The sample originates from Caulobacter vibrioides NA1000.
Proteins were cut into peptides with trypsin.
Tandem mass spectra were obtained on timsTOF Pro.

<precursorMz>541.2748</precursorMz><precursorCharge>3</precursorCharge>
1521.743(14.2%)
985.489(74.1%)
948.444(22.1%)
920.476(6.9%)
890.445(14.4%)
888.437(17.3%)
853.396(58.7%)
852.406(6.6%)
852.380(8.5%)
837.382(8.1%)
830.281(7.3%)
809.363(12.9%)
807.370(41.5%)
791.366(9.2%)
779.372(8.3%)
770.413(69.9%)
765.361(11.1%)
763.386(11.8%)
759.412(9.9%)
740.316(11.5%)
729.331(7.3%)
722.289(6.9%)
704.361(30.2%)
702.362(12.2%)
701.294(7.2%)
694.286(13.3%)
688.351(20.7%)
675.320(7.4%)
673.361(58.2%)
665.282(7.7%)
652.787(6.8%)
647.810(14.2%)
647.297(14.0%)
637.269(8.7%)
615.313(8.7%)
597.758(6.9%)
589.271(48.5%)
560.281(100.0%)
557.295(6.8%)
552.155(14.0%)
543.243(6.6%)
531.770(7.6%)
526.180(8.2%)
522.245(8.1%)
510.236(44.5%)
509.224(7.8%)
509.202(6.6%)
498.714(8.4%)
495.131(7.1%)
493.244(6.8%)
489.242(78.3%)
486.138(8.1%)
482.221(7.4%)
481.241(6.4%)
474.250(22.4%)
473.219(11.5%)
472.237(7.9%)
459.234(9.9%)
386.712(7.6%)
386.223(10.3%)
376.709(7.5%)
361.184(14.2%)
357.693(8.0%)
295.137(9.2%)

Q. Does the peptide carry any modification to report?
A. The answer is no.

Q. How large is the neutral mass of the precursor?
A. From (m/z − 1.00728) × 3 we get 1620.803 Da.

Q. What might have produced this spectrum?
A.
1. VFFDKPWIDAMPR | 99%

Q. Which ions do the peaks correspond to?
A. 295.137 y5^2, 459.234 y11^3, 474.250 y4, 493.244 y8^2, 557.295 y9^2, 589.271 y5, 688.351 y11^2, 702.362 y6, 888.437 y7, 920.476 b7, 985.489 y8